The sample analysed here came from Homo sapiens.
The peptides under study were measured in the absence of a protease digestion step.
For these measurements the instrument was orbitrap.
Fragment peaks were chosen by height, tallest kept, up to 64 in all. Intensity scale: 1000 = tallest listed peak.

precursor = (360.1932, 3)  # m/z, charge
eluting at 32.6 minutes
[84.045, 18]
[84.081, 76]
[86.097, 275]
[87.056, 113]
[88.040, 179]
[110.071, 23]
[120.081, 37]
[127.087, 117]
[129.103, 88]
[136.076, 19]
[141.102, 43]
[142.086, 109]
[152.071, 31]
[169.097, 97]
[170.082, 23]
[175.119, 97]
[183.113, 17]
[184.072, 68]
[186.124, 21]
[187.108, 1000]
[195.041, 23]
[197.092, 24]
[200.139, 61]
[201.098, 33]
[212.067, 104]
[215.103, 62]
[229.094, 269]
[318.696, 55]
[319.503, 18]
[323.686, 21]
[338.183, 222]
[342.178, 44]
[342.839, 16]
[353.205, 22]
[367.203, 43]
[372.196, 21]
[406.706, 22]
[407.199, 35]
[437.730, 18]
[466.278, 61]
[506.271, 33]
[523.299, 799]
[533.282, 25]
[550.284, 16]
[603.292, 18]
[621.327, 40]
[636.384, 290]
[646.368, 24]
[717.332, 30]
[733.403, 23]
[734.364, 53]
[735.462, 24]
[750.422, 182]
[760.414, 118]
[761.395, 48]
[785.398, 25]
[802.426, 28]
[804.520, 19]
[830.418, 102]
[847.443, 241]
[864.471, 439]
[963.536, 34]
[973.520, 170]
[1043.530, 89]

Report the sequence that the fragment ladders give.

Charge 3+ and m/z 360.1932 put the neutral mass of the precursor at 1077.558 Da.

y series | from C-terminus | start H2O + H+ (19.018):
y1 175.119: +156.101 = R
y2 338.183: +163.064 = Y
y3 466.278: +128.095 = K
y4 523.299: +57.021 = G
y5 636.384: +113.085 = L/I
y6 750.422: +114.038 = N
y7 864.471: +114.049 = N
y8 963.536: +99.065 = V
Remainder from the last y ion to MH+: 115.03 = D

The matching peptide is DVNNIGKYR; 1077.557 Da is its calculated mass. The steps do not tell L from I, so the letters chosen there are not shown by the ladders.

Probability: 0.99
Annotation:
ion	m/z
a2	187.108
y4	523.299
y7	864.471
y5	636.384
Imm-L/I	86.097
internal-NN	229.094
y7-NH3	847.443
y2	338.183
y6	750.422
a1	88.040
Imm-N	87.056
y1	175.119
Imm-K-NH3	84.081
b2	215.103
y3	466.278
y5++	318.696
internal-NNI	342.178
y6-NH3++	367.203
y8	963.536
internal-NN-CO	201.098
y4-NH3	506.271
b2-H2O	197.092
y6-NH3	733.403
internal-GK	186.124
Imm-Y	136.076